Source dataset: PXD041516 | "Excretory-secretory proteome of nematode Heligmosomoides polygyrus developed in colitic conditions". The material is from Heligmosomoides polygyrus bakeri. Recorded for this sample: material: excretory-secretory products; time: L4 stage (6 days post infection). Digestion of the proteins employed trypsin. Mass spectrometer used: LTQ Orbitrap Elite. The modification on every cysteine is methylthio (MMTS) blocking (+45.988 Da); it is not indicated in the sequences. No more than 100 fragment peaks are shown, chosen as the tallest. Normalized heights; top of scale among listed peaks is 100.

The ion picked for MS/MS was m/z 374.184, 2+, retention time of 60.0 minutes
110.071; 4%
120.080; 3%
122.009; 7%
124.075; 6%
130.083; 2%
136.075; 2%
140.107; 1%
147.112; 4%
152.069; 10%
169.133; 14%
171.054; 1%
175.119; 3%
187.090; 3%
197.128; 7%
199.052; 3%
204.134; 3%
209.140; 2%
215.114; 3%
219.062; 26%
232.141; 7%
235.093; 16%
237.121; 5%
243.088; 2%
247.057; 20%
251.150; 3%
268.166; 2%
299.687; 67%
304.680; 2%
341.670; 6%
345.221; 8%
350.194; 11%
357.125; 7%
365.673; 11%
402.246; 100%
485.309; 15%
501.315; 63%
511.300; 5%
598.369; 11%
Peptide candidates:
- CPVGLGR - 99%
Mods: only the fixed ones | Molecular formula: C30H54N10O8S2 | Bonds covered: 6 of 6 | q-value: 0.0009 | Taxon: Heligmosomoides polygyrus | Order not fixed by the main ion series: none
Annotated peaks: 175.119 [y1], 232.141 [y2], 345.221 [y3], 402.246 [y4], 501.315 [y5], 598.369 [y6], 299.687 [y6²⁺], 247.057 [b2], 215.114 [y2-NH3], 122.009 [a1], 219.062 [a2], 365.673 [prec-NH3²⁺], 169.133 [int PV-CO], 197.128 [int PV]